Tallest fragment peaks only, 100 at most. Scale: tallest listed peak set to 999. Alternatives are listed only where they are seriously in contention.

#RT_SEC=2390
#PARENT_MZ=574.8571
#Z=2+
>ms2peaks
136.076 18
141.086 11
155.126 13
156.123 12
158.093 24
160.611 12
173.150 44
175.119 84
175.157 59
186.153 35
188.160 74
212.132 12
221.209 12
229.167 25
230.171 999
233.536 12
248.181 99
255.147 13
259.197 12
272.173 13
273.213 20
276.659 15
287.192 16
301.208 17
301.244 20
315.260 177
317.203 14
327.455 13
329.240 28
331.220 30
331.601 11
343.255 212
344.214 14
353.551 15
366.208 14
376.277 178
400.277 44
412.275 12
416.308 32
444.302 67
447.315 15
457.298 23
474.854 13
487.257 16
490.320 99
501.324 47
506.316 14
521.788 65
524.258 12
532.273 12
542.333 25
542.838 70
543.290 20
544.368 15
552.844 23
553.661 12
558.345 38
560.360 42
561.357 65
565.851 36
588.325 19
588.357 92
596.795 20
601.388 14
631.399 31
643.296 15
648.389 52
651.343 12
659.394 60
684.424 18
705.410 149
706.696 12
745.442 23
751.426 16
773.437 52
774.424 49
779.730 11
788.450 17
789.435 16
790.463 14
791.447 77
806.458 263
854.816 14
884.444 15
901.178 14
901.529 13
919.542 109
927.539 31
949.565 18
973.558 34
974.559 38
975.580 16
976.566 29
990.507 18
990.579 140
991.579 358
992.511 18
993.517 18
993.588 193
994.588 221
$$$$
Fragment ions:
230.171 → intact tag
806.458 → y6
343.255 → b1
376.277 → y1
315.260 → a1
705.410 → y5
490.320 → y2
588.357 → b4
444.302 → b2
561.357 → y3
659.394 → b5
773.437 → b6
648.389 → y4
501.324 → b3
560.360 → a4
565.851 → precursor-H2O++
416.308 → a2
631.399 → a5
745.442 → a6
788.450 → y6-H2O
789.435 → y6-NH3
Suggested sequence: (+229.16)-LTGSANK(+229.16)
Conf.: almost certain
Modified residues: a TMT 6/10/11-plex tag on the N-terminus and a TMT 6/10/11-plex tag on K7; Molecular formula: C44[13C]8H91N11[15N]2O15; Theoretical neutral mass: 1147.6967 Da; Bond coverage: 6 of 6; From protein: Poly [ADP-ribose] polymerase 1 (Parp1, P11103); Position in protein: 419-425; Order not fixed by the main ion series: none

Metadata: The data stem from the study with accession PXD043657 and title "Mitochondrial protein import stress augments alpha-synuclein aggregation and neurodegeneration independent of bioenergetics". Sample from Mus musculus. Triton X-100 insoluble spinal cord fraction, EasyPep trypsin/Lys-C digestion, TMT labelling, pooled, high-pH reversed-phase fractionation into 8 fractions, 135 min nanoLC gradient, Orbitrap Fusion Lumos, MS2 at 50k resolution. Conditions of this sample: material: spinal cord, Triton X-100 insoluble fraction; extract: 0.5% Triton X-100 insoluble fraction. Digestion protease: trypsin. Acquisition instrument: Orbitrap Fusion Lumos.